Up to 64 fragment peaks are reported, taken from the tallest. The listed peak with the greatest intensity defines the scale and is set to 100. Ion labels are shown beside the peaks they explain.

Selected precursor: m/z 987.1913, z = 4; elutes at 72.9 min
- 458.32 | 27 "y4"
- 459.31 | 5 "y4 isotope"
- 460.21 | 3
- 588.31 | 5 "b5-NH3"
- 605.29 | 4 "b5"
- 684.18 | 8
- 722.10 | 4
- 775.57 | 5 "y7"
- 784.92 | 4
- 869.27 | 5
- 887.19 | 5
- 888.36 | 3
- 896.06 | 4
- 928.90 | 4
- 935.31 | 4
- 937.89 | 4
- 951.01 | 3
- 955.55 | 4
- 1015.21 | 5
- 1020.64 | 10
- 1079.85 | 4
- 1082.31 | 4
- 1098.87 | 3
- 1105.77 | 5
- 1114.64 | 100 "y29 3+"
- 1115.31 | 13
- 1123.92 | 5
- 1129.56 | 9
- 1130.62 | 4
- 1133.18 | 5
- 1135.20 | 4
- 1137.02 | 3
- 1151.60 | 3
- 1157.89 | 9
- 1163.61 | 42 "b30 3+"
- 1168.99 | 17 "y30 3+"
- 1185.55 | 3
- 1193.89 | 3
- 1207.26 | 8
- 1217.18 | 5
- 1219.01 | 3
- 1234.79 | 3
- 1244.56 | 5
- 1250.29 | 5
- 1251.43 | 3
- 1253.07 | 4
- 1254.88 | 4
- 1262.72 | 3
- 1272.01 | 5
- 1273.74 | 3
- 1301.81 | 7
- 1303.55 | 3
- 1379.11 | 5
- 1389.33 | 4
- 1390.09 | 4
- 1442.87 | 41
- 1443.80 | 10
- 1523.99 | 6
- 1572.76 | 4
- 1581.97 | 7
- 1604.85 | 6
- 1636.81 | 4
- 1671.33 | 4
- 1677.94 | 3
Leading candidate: TPENYPNAGLTMNYC[Carbamidomethyl]RNPDADKGPWC[Carbamidomethyl]FTTDPSVR picked at isotope +1 (less likely, 20%); else TPENYPNAGLTMNYC[Carbamidomethyl]RN[Deamidated]PDADKGPWC[Carbamidomethyl]FTTDPSVR (less likely, 10%); else TPENYPN[Deamidated]AGLTMNYC[Carbamidomethyl]RNPDADKGPWC[Carbamidomethyl]FTTDPSVR (less likely, 10%)
Observed mass: 3944.736 Da (M+1 peak)

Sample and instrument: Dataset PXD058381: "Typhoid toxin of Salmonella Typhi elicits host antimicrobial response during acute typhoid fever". Sample origin: Homo sapiens. Plasma proteomics of human participants challenged with wild-type toxigenic or toxin-negative Salmonella Typhi, compared with uninfected baseline samples. The study asks which host proteins are released in response to typhoid toxin during bacteraemia. Sample details: material: blood plasma, immunodepleted of 14 abundant proteins. Proteolysis: trypsin. Instrument: LTQ Orbitrap Elite, CID. Low-resolution MS/MS; allow 0.5 m/z on fragment masses.